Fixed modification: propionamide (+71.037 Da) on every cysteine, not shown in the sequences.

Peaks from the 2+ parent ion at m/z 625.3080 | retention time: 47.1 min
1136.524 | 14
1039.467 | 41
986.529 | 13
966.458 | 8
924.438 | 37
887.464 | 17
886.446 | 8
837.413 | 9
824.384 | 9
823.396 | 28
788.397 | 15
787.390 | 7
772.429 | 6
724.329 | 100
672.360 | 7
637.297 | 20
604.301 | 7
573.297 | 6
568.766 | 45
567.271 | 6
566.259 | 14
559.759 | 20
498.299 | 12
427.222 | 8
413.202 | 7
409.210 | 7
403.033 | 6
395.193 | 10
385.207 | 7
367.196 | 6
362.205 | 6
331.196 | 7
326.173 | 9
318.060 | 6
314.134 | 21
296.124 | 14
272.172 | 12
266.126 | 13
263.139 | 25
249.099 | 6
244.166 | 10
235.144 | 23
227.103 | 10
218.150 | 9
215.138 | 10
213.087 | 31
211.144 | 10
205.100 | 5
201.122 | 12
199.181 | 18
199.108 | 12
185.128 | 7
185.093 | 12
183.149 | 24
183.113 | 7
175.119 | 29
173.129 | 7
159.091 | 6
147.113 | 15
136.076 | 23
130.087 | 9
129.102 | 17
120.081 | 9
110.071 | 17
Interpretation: LPDTVSAIM(+31.99)DR
Est. probability: 0.85
Alternative assignments: nothing close
Theoretical neutral mass: 1248.6020 Da
Precursor error: -0.4 ppm
Bond coverage: 8 of 10
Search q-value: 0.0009
Protein match: Aminopeptidase N (ANPEP, P79098)
Species: Bos taurus
Residues the ladder does not order: I8-D10
Peak annotations: 173.129 -> TV-CO internal; 175.119 -> y1; 183.113 -> TV-H2O internal; 183.149 -> a2; 185.093 -> PD-CO internal; 185.128 -> AI internal; 201.122 -> TV internal; 211.144 -> b2; 213.087 -> PD internal; 296.124 -> PDT-H2O internal; 314.134 -> PDT internal; 326.173 -> b3; 409.210 -> b4-H2O; 413.202 -> PDTV internal; 427.222 -> b4; 559.759 -> y10-H2O++; 566.259 -> y4; 568.766 -> y10++; 637.297 -> y5; 724.329 -> y6; 823.396 -> y7; 924.438 -> y8; 1039.467 -> y9; 1136.524 -> y10

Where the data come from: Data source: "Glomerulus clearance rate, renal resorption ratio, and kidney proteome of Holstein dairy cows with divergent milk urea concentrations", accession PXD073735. Taxonomy: Bos taurus. Experimental condition: strain: German Holstein; material: kidney cortex and medulla; medium: total mixed ration, 15% crude protein. The digesting enzyme was trypsin. The instrument used was Q Exactive HF.